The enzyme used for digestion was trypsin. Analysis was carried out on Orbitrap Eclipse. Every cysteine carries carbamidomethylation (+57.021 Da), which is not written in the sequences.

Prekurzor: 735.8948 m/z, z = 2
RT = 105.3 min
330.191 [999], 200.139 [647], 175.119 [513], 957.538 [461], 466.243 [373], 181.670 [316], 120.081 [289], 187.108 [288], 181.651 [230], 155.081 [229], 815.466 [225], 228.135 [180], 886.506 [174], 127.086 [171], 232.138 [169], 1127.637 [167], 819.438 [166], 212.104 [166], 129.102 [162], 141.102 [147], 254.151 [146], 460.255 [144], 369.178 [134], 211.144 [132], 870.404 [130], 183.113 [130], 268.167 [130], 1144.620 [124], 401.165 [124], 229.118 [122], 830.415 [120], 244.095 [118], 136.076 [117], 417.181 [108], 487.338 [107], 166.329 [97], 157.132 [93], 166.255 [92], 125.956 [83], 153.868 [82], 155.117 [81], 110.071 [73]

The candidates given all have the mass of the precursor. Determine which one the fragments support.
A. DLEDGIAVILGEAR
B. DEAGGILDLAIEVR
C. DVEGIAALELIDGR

Candidate C. Matched b and y ion counts: 2 for A, 2 for B and 8 for C.

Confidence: very high, 99%
Identified fragments: [(175.119, "y1"), (187.108, "a2"), (232.138, "y2"), (401.165, "b4"), (460.255, "y4"), (815.466, "y7"), (886.506, "y8"), (957.538, "y9"), (1127.637, "y11")]